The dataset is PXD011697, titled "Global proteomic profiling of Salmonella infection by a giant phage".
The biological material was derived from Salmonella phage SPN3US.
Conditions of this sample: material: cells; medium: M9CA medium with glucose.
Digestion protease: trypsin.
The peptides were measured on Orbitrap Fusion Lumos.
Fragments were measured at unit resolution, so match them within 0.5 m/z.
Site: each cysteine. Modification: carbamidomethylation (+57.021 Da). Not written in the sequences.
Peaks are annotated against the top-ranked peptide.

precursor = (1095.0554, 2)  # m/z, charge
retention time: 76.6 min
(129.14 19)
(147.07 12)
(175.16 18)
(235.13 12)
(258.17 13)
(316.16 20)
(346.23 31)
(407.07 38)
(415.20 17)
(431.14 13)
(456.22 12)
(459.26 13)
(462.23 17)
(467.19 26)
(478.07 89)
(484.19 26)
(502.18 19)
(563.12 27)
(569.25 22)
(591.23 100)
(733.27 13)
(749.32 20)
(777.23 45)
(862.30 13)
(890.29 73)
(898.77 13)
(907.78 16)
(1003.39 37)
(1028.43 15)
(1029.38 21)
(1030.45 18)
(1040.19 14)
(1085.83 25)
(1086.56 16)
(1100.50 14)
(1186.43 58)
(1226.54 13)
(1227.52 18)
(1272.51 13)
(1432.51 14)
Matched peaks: y1+ at 147.07; y4+ at 462.23; y10+ at 1186.43; b2+ at 235.13; b4+ at 407.07; b5+ at 478.07; b6+ at 591.23; b7+ at 777.23; b8+ at 890.29; b9+ at 1003.39; b9++ at 502.18; b10+ at 1100.50; a6+ at 563.12; a7+ at 749.32; a8+ at 862.30; precursor-H2O++ at 1085.83
Top candidate: HN(-17.03)GDALWLIPNRDELSVEK (70%)